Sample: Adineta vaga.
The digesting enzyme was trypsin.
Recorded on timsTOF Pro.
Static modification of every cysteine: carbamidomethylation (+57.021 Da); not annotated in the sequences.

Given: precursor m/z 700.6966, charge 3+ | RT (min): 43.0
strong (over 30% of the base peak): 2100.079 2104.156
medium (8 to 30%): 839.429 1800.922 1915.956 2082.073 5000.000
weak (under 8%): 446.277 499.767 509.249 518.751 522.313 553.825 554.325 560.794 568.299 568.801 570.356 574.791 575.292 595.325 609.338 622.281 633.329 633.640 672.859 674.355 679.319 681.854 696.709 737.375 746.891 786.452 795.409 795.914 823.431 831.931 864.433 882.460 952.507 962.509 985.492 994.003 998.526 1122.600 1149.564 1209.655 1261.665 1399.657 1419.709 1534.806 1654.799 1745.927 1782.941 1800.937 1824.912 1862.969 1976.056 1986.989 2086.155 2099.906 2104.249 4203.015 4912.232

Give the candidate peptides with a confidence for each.
IADPNKDHSGLLTEYVATR
Reliability: 99%
Lower-ranked matches: none

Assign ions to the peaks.
y4 (446.277) | y5 +Y (609.338) | y7 +TE (839.429) | y8 +L (952.507) | y10 +GL (1122.600) | y11 +S (1209.655) | y14(2+) +KDH (795.409) | y16 +PN (1800.922) | y17 +D (1915.956) | y18 +A (1986.989) | y18(2+) (994.003) | b11(2+) (574.791) | b12 +L (1261.665) | b13(2+) +T (681.854) | b15 +EY (1654.799) | b17 +VA (1824.912) | y16-H2O (1782.941) | y18-NH3(2+) (985.492) | b10-H2O(2+) (509.249) | b13-H2O(2+) (672.859) | b14-H2O(2+) (737.375) | parent (2100.079) | PNKDHS internal (679.319) | y14(2+) 13C (795.914)

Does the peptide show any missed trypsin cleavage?
Yes, 1; the enzyme did not cut after K6.

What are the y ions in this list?
y4, y5, y7, y8, y10, y11, y14, y16, y17 and y18.

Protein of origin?
Mitogen-activated protein kinase (EDS130_LOCUS12262, A0A814CV44, Adineta ricciae), residues 928 to 946; the same sequence is also encoded elsewhere (other genes: 4).